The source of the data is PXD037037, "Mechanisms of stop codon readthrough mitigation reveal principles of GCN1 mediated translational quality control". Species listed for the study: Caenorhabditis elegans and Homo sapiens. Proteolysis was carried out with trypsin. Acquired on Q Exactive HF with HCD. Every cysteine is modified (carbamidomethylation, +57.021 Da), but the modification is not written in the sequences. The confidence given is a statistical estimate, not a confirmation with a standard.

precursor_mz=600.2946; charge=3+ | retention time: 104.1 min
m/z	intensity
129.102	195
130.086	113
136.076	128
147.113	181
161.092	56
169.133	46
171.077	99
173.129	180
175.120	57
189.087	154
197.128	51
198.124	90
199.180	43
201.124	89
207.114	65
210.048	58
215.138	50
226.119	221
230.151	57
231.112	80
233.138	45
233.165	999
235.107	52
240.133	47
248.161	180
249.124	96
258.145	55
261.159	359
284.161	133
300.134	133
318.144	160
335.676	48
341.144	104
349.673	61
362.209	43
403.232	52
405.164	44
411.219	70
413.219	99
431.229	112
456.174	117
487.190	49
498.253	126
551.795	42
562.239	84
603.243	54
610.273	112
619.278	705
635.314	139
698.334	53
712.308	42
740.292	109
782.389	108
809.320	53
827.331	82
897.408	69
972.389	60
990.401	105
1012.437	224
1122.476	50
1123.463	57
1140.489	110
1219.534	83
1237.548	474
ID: LFTSIPQDDFHSYTK
Estimated probability: 0.99
Mods: none | Elemental formula: C83H119N19O26 | Theoretical neutral mass: 1797.8574 Da | Precursor mass error: +2.6 ppm | Share of listed intensity explained: 77% | Bond coverage: 12 of 14 | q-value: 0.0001 | Protein: Exportin-7 (xpo-7, Q18476) | Protein positions: 877-891 | Taxon: Caenorhabditis elegans | Precursor neutral mass: 1797.862 Da | Order taken from the database: L1-F2, S4-I5
Matched peaks:
* 147.113 = y1+ +K
* 248.161 = y2+ +T
* 411.219 = y3+ +Y
* 498.253 = y4+ +S
* 635.314 = y5+ +H
* 782.389 = y6+ +F
* 897.408 = y7+ +D
* 1012.437 = y8+ +D
* 1140.489 = y9+ +Q
* 1237.548 = y10+ +P
* 619.278 = y10++
* 261.159 = b2+ +LF
* 362.209 = b3+ +T
* 129.102 = y1-H2O+
* 130.086 = y1-NH3+
* 230.151 = y2-H2O+
* 1122.476 = y9-H2O+
* 1123.463 = y9-NH3+
* 562.239 = y9-NH3++
* 1219.534 = y10-H2O+
* 610.273 = y10-H2O++
* 431.229 = b4-H2O+
* 233.165 = a2+
* 161.092 = internal-TS-CO
* 171.077 = internal-TS-H2O
* 173.129 = internal-SI-CO
* 189.087 = internal-TS
* 198.124 = internal-PQ-CO
* 201.124 = internal-SI
* 226.119 = internal-PQ
* 231.112 = internal-FT-H2O
* 249.124 = internal-FT
* 341.144 = internal-PQD
* 456.174 = internal-PQDD
* 487.190 = internal-DFHS
* 603.243 = internal-PQDDF
* 136.076 = imm. Y